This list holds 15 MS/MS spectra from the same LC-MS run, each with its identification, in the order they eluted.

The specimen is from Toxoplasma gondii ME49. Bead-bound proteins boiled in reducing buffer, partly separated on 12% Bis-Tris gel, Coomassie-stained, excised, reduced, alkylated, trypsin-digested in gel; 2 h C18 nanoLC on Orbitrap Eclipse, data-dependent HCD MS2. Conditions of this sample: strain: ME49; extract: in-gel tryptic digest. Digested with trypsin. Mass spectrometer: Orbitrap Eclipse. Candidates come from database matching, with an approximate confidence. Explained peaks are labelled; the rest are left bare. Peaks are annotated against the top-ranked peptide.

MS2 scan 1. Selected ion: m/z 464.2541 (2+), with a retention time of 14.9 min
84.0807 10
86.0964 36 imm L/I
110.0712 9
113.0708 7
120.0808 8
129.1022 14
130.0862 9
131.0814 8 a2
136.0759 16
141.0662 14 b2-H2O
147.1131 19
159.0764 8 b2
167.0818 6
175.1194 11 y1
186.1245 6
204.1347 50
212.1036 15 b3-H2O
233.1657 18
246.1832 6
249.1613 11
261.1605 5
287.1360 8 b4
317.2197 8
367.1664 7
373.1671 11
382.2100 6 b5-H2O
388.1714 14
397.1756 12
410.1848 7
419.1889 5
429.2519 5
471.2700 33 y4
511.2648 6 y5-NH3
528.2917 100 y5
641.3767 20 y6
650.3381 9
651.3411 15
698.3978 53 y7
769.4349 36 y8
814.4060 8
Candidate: GTAGLGPQAR
Posterior probability: 0.99

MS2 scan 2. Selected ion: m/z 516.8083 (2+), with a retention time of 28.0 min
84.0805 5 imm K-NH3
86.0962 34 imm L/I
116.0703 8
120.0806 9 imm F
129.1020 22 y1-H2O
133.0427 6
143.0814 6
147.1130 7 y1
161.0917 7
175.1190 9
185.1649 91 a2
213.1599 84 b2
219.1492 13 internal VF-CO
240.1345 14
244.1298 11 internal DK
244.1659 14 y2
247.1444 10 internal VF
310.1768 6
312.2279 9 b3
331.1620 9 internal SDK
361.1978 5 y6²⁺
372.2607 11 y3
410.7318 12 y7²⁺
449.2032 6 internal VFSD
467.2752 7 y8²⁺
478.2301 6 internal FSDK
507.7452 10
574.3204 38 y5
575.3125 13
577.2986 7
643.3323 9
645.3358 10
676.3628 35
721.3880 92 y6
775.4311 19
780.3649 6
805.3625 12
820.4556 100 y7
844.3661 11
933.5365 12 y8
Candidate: VLVFSDKPK
Posterior probability: 0.99

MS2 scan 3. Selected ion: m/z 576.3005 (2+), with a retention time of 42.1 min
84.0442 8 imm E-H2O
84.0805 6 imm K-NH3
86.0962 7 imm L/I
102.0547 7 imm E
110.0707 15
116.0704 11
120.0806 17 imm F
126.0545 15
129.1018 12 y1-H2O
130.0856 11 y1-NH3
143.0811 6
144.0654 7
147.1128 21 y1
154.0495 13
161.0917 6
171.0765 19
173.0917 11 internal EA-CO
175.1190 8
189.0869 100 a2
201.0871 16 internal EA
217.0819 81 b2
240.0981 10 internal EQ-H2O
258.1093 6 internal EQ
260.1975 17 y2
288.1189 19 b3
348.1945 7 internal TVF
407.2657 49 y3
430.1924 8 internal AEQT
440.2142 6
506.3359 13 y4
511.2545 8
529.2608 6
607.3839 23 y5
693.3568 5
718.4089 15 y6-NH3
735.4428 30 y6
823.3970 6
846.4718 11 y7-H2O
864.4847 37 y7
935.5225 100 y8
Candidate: SEAEQTVFLK
Posterior probability: 0.99

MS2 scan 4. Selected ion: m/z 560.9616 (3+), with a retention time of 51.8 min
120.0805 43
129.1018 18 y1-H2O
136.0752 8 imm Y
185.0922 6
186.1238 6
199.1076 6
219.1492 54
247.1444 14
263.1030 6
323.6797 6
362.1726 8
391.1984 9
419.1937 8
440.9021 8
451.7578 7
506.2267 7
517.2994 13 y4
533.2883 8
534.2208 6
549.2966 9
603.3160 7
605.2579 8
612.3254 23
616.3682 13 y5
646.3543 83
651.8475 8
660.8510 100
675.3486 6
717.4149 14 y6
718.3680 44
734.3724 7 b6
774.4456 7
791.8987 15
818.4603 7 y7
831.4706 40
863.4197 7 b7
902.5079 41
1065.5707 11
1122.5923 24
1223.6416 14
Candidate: KVYLDDETTVEQLK
Posterior probability: 0.90
Looks chimeric with: VFDPTGYAGKPSLSSR/3 at m/z 561.29, with b2 247.1444, b3 362.1726, y5 549.2966, y6 646.3543, y7 774.4456, y8 831.4706, y9 902.5079, y10 1065.5707, y11 1122.5923, y12 1223.6416

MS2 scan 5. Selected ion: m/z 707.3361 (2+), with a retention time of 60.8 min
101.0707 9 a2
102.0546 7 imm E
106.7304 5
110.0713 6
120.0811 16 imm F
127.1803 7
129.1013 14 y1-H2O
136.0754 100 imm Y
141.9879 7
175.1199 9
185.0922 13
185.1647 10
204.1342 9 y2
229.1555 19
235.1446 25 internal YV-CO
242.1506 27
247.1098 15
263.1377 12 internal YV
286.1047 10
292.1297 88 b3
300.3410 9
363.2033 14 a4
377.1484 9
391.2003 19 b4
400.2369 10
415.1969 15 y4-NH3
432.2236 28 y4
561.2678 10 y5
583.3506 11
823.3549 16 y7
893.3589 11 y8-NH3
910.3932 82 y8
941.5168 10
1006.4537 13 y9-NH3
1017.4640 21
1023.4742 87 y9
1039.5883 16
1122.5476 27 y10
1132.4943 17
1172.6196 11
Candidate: GAYVLSDFENNGK
Posterior probability: 0.99

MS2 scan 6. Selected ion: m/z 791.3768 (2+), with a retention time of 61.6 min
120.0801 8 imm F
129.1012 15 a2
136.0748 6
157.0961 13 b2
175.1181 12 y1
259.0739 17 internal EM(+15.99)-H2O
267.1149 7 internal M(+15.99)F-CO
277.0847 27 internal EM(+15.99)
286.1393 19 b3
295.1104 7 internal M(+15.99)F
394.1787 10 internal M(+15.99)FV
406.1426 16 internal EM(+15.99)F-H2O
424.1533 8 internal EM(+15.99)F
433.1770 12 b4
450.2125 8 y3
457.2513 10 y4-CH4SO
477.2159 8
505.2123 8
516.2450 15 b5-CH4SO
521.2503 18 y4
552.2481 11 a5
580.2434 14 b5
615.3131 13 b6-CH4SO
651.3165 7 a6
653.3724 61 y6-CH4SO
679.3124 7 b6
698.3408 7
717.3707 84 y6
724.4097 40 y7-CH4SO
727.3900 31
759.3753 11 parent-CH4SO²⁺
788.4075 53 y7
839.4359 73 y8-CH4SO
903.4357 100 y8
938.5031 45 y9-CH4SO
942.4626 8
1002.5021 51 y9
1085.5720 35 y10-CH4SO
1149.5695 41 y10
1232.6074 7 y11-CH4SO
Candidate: GVEM(+15.99)FVDAPVAQM(+15.99)R
Posterior probability: 0.99

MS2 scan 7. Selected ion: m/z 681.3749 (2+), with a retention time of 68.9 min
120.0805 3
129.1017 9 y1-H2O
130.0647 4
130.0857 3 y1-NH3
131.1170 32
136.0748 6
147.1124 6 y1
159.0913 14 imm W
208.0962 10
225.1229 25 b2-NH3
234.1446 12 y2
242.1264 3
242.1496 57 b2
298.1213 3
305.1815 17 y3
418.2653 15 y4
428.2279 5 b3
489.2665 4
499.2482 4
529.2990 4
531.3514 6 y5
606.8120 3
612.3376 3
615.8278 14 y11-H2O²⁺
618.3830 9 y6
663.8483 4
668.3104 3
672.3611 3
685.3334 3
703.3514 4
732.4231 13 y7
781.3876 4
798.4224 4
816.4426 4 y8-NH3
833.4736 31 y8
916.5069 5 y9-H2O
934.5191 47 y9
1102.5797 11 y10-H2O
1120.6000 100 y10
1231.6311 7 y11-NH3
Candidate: LQWTTNSLIASK
Posterior probability: 0.99

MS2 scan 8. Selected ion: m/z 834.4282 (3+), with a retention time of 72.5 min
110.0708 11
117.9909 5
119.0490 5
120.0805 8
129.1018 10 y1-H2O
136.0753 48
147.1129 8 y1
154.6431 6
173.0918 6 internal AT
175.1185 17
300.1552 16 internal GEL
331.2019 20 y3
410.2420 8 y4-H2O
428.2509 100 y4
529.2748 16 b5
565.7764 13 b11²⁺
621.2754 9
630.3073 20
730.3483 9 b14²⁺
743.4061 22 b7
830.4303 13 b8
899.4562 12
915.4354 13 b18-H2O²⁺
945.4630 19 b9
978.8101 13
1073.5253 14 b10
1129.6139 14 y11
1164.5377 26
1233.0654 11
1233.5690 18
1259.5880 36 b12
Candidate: RTEAATLSDQGELSSAETLLPPSK
Posterior probability: 0.99

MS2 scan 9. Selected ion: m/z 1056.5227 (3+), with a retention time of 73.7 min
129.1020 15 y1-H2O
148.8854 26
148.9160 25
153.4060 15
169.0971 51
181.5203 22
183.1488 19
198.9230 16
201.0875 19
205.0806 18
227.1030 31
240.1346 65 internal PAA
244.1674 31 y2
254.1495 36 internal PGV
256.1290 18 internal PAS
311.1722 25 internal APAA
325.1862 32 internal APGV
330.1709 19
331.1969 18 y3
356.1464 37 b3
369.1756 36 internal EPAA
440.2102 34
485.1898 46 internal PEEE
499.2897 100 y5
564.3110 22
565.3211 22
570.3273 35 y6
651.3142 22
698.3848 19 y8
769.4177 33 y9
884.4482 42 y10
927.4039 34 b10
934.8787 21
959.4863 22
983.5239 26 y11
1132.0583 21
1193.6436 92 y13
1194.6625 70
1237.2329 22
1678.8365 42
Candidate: EEPAAEASAAPGVAPAAPEEEPIVDAGAAPASPK
Posterior probability: 0.90

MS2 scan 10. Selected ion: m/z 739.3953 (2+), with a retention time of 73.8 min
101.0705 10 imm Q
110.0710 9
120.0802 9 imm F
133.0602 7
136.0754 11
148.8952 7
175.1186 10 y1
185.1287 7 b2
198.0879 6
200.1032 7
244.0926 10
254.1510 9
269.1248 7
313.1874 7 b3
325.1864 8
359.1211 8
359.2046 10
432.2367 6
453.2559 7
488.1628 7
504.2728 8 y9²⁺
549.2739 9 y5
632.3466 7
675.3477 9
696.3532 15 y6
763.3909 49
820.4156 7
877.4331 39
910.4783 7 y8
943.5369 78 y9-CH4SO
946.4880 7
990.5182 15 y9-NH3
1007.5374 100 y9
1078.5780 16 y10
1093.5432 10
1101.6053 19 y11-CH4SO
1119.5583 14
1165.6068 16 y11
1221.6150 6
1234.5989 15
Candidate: LAQSAPTLFGLM(+15.99)GR
Posterior probability: 0.99

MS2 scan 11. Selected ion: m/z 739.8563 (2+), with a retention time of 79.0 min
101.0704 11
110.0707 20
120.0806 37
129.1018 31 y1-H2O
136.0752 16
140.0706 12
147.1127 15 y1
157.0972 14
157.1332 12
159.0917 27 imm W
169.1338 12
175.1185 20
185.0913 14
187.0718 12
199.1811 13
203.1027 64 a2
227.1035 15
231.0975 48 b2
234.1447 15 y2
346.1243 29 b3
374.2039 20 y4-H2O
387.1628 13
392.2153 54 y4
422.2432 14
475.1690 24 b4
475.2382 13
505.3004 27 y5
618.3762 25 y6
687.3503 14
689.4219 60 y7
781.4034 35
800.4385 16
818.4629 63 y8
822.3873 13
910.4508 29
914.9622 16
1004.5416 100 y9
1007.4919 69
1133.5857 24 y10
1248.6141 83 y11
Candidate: TEDEWEALIGTSK
Posterior probability: 0.99

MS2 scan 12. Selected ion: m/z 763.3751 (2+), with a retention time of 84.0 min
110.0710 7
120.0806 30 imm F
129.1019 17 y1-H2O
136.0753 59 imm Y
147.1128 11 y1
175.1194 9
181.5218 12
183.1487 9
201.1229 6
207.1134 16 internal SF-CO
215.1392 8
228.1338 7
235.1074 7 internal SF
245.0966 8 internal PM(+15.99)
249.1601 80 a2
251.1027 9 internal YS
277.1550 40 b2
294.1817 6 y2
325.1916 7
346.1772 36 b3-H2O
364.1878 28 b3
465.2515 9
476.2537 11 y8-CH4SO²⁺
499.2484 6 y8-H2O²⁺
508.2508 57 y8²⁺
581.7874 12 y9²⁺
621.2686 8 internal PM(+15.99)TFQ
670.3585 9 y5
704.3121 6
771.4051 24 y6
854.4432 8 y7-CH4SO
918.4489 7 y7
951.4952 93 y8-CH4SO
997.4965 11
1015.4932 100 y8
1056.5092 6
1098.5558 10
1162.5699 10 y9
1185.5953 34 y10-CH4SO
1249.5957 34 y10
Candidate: LYSFPM(+15.99)TFQTFK
Posterior probability: 0.99

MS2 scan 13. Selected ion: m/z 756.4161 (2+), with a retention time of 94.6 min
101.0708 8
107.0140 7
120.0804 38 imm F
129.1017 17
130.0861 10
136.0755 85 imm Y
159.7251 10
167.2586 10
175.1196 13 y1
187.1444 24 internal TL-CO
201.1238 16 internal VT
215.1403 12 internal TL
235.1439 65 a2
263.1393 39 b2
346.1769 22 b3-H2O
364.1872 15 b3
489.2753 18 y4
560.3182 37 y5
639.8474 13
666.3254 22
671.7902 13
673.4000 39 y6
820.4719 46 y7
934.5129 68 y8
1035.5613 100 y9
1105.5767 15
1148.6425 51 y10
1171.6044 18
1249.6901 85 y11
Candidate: YVTLTNFLASNLR
Posterior probability: 0.99

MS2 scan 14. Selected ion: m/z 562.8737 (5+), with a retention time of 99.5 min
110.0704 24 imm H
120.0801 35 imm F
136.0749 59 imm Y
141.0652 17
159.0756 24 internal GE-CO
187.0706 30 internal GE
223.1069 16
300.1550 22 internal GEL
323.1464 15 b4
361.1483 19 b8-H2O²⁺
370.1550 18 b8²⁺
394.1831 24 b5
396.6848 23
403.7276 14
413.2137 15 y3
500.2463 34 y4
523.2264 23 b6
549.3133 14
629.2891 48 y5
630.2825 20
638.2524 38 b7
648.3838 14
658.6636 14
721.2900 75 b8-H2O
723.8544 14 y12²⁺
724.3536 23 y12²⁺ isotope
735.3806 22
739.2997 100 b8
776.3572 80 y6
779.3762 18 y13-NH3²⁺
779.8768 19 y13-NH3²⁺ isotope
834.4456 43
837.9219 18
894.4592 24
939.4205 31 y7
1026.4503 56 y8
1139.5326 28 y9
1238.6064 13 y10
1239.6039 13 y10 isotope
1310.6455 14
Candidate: GGAHAEDTVGELVQHAVLSYFESHEK
Posterior probability: 0.99

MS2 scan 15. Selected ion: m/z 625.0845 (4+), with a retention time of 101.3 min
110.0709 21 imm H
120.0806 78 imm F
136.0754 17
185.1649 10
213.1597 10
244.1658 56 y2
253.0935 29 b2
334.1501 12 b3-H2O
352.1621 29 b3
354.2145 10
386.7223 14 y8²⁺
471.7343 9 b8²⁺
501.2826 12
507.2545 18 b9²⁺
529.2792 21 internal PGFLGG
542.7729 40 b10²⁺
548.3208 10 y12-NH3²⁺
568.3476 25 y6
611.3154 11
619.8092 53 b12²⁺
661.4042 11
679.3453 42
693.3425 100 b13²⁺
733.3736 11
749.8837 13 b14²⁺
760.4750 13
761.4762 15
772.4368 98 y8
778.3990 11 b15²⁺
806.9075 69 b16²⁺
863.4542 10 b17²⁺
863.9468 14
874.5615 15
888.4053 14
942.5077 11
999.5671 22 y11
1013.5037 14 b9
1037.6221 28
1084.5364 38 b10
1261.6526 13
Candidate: HDVPLGWHAAPGFLGGLFGGGPLPK
Posterior probability: 0.99